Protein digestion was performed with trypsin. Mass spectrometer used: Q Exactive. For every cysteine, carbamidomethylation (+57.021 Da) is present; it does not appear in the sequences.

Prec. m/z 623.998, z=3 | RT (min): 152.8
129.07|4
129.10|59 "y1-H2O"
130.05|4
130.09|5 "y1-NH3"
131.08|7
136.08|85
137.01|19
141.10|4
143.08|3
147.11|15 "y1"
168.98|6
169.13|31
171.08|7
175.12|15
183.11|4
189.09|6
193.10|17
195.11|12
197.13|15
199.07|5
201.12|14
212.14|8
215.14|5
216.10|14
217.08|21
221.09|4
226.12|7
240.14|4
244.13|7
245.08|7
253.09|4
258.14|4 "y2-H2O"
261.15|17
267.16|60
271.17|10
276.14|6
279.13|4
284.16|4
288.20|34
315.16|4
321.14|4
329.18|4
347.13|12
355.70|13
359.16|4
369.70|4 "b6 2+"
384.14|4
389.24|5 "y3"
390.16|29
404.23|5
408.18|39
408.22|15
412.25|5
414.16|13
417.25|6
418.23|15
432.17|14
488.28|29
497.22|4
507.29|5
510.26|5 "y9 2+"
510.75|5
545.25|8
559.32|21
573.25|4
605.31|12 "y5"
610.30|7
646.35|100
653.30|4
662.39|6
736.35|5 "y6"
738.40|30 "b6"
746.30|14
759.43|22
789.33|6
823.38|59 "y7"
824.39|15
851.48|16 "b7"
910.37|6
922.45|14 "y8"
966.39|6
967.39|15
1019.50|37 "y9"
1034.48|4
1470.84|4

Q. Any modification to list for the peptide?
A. Nope.

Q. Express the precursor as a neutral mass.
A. In daltons, 1868.972, from (m/z − 1.00728) × 3.

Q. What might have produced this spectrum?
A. LKDHMLIPVSMSELEK
Match confidence: 99%

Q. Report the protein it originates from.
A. Uncharacterized protein (EGK_00924, G7MHT6, Macaca mulatta), residues 195 to 210.

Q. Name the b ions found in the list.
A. b6 and b7.

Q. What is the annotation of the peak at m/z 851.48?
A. Assignment for m/z 851.48: b7, i.e. the first 7 residues (LKDHMLI), charge 1+.